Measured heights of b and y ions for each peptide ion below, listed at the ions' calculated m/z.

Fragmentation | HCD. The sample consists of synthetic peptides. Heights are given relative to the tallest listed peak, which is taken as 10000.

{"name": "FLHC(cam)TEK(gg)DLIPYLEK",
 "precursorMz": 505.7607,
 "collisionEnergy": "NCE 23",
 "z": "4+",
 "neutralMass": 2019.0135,
 "mass": [147.113, 261.160, 276.155, 325.181, 389.239, 394.673, 398.219, 420.201, 457.896, 490.247, 515.742, 552.303, 573.256, 587.294, 629.798, 649.356, 686.340, 762.440, 788.340, 1030.477],
 "RelativeIntensity": [200, 100, 200, 6099, 700, 100, 200, 500, 600, 100, 200, 800, 500, 100, 5000, 10000, 1700, 100, 300, 100],
 "ion": ["y1", "b2", "y2", "y5^2", "y3", "b6^2", "b3", "b9^3", "b10^3", "b11^3", "b7^2", "y4", "b8^2", "y13^3", "b9^2", "y5", "b10^2", "y6", "b6", "b7"]}

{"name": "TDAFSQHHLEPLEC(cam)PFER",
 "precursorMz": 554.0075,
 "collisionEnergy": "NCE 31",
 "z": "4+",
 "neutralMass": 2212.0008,
 "mass": [175.119, 217.082, 226.119, 274.645, 288.119, 304.162, 354.660, 421.863, 435.187, 451.230, 462.702, 475.724, 476.231, 519.244, 524.250, 548.283, 583.765, 632.291, 645.313, 688.833, 708.313, 753.355, 787.337, 833.370, 837.356, 924.396, 950.440, 1037.480, 1047.493, 1166.522],
 "RelativeIntensity": [1200, 1000, 100, 2700, 800, 800, 700, 400, 200, 1899, 200, 400, 300, 400, 800, 10000, 2700, 3501, 300, 2400, 1500, 1899, 200, 200, 600, 300, 500, 400, 100, 2000],
 "ion": ["y1", "b2", "y3^2", "y4^2", "b3", "y2", "y5^2", "b11^3", "b4", "y3", "b8^2", "y7^2", "y11^3", "b9^2", "y8^2", "y4", "b10^2", "b11^2", "y10^2", "b12^2", "y5", "b13^2", "b7", "b14^2", "y6", "b8", "y7", "b9", "y8", "b10"]}

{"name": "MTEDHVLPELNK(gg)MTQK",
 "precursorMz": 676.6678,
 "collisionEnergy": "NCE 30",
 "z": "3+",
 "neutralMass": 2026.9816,
 "mass": [147.113, 233.095, 275.171, 362.138, 376.219, 488.766, 507.260, 601.814, 614.224, 713.292, 749.397, 826.376, 826.892, 863.440, 948.978, 976.524, 1052.472, 1202.620],
 "RelativeIntensity": [4099, 1899, 1100, 1200, 2100, 1300, 3501, 3401, 2700, 5400, 2700, 10000, 1100, 4099, 1200, 2500, 3999, 2600],
 "ion": ["y1", "b2", "y2", "b3", "y3", "y7^2", "y4", "y9^2", "b5", "b6", "y5", "b7", "b13^2", "y6", "y15^2", "y7", "b9", "y9"]}

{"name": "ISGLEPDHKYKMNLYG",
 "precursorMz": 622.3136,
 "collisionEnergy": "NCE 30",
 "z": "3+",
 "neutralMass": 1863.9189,
 "mass": [201.123, 239.103, 258.145, 352.187, 371.229, 500.271, 577.295, 634.808, 683.335, 700.356, 712.351, 725.365, 747.856, 757.377, 804.398, 813.919, 832.909, 876.425, 888.428, 1016.523, 1153.582, 1268.609, 1365.662],
 "RelativeIntensity": [3601, 1500, 2000, 200, 200, 300, 1200, 300, 3701, 300, 100, 500, 800, 3301, 600, 300, 5298, 10000, 600, 500, 500, 200, 900],
 "ion": ["b2", "y2", "b3", "y3", "b4", "b5", "y9^2", "y10^2", "y11^2", "b12^2", "b7", "y6", "y12^2", "b13^2", "y13^2", "b14^2", "y14^2", "y15^2", "y7", "y8", "y9", "y10", "y11"]}

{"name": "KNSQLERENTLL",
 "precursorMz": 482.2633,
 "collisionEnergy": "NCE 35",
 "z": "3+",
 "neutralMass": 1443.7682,
 "mass": [132.102, 243.145, 245.186, 330.177, 428.735, 458.236, 493.257, 550.278, 571.320, 600.802, 657.344, 856.464, 985.506, 1099.549, 1200.597],
 "RelativeIntensity": [10000, 1000, 1100, 600, 300, 1100, 1801, 8901, 500, 7998, 700, 300, 500, 500, 300],
 "ion": ["y1", "b2", "y2", "b3", "b7^2", "b4", "b8^2", "b9^2", "b5", "b10^2", "b11^2", "b7", "b8", "b9", "b10"]}

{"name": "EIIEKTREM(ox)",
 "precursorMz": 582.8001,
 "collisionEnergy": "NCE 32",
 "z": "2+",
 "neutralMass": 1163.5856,
 "mass": [166.053, 243.134, 340.673, 356.218, 405.195, 451.197, 461.737, 500.277, 518.279, 552.245, 680.340, 809.382, 922.466],
 "RelativeIntensity": [1562, 8960, 1146, 1250, 1771, 833, 6562, 938, 1459, 4895, 7188, 10000, 7915],
 "ion": ["y1", "b2", "y5^2", "b3", "y6^2", "y3", "y7^2", "b8^2", "y8^2", "y4", "y5", "y6", "y7"]}

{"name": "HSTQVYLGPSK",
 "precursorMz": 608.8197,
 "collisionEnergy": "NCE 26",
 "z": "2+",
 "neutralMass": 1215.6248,
 "mass": [147.113, 225.098, 234.145, 326.146, 331.198, 358.672, 388.219, 415.214, 443.725, 454.204, 501.303, 553.273, 664.366, 716.336, 763.435, 829.420, 886.442, 891.493, 992.541, 1070.526, 1079.573],
 "RelativeIntensity": [1200, 8799, 400, 600, 3201, 200, 6699, 100, 400, 1000, 2700, 2000, 3201, 1801, 1600, 2700, 2500, 2000, 9199, 700, 10000],
 "ion": ["y1", "b2", "y2", "b3", "y3", "b6^2", "y4", "b7^2", "b8^2", "b4", "y5", "b5", "y6", "b6", "y7", "b7", "b8", "y8", "y9", "b10", "y10"]}

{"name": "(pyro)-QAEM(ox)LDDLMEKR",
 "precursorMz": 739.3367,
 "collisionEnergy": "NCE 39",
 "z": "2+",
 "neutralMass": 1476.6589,
 "mass": [175.119, 183.076, 303.214, 312.119, 396.208, 432.257, 453.721, 459.154, 510.263, 563.297, 572.238, 676.381, 687.265, 791.408, 802.292, 906.435, 1019.519],
 "RelativeIntensity": [8901, 3501, 8599, 10000, 400, 2900, 300, 6401, 400, 4500, 200, 7998, 200, 7100, 200, 9800, 4700],
 "ion": ["y1", "b2", "y2", "b3", "y6^2", "y3", "y7^2", "b4", "y8^2", "y4", "b5", "y5", "b6", "y6", "b7", "y7", "y8"]}